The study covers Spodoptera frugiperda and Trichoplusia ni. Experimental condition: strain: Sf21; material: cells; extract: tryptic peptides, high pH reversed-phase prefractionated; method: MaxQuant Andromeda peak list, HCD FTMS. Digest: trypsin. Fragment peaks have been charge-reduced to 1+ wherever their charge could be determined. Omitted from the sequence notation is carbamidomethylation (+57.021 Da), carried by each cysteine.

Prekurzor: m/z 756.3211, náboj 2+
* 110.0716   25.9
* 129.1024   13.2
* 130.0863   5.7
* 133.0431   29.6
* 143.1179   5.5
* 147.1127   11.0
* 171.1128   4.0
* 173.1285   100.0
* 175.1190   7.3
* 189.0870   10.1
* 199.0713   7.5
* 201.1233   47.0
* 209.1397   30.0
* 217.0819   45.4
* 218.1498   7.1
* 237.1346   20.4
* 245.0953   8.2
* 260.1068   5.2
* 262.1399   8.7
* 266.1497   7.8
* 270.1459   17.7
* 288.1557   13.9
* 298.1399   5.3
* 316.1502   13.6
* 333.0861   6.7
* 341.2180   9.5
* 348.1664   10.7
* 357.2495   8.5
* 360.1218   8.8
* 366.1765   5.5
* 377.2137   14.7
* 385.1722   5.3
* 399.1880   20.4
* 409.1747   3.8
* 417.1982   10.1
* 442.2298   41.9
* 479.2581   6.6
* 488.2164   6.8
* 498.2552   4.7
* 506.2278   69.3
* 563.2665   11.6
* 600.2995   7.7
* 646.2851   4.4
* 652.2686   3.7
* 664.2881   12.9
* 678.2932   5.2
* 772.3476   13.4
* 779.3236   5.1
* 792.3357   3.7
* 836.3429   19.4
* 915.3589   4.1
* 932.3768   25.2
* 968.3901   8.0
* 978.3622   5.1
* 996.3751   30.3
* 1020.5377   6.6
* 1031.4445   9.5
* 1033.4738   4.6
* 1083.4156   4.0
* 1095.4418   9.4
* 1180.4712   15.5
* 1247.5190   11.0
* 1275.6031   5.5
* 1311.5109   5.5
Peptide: SISEVCGDGTPM(ox)DK
Estimated probability: 99%
Other candidates: none found
PTMs: oxidation on M12
Calculated mass: 1510.6280 Da
Precursor mass error: -0.2 ppm
Intensity explained: 72%
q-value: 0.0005
Observed mass: 1510.628 Da
Peaks accounted for:
* 110.0716   25.9 "none"
* 129.1024   13.2 "y1-H2O+"
* 130.0863   5.7 "y1-NH3+"
* 133.0431   29.6 "Imm-C(cam)"
* 143.1179   5.5 "none"
* 147.1127   11.0 "y1+"
* 171.1128   4.0 "none"
* 173.1285   100.0 "a2+"
* 175.1190   7.3 "none"
* 189.0870   10.1 "internal SE-CO"
* 199.0713   7.5 "internal SE-H2O"
* 201.1233   47.0 "b2+"
* 209.1397   30.0 "none"
* 217.0819   45.4 "internal SE"
* 218.1498   7.1 "none"
* 237.1346   20.4 "none"
* 245.0953   8.2 "internal PM(ox)"
* 260.1068   5.2 "internal VC"
* 262.1399   8.7 "y2+"
* 266.1497   7.8 "none"
* 270.1459   17.7 "b3-H2O+"
* 288.1557   13.9 "b3+"
* 298.1399   5.3 "internal SEV-H2O"
* 316.1502   13.6 "internal SEV"
* 333.0861   6.7 "internal CGD"
* 341.2180   9.5 "none"
* 348.1664   10.7 "none"
* 357.2495   8.5 "none"
* 360.1218   8.8 "internal PM(ox)D"
* 366.1765   5.5 "none"
* 377.2137   14.7 "none"
* 385.1722   5.3 "none"
* 399.1880   20.4 "b4-H2O+"
* 409.1747   3.8 "y3+"
* 417.1982   10.1 "b4+"
* 442.2298   41.9 "y4-CH4SO+"
* 479.2581   6.6 "none"
* 488.2164   6.8 "y4-H2O+"
* 498.2552   4.7 "b5-H2O+"
* 506.2278   69.3 "y4+"
* 563.2665   11.6 "none"
* 600.2995   7.7 "y6-CH4SO+"
* 646.2851   4.4 "y6-H2O+"
* 652.2686   3.7 "none"
* 664.2881   12.9 "none"
* 678.2932   5.2 "none"
* 772.3476   13.4 "y8-CH4SO+"
* 779.3236   5.1 "y7+"
* 792.3357   3.7 "none"
* 836.3429   19.4 "y8+"
* 915.3589   4.1 "none"
* 932.3768   25.2 "y9-CH4SO+"
* 968.3901   8.0 "none"
* 978.3622   5.1 "y9-H2O+"
* 996.3751   30.3 "y9+"
* 1020.5377   6.6 "none"
* 1031.4445   9.5 "y10-CH4SO+"
* 1033.4738   4.6 "none"
* 1083.4156   4.0 "none"
* 1095.4418   9.4 "y10+"
* 1180.4712   15.5 "none"
* 1247.5190   11.0 "y12-CH4SO+"
* 1275.6031   5.5 "none"
* 1311.5109   5.5 "y12+"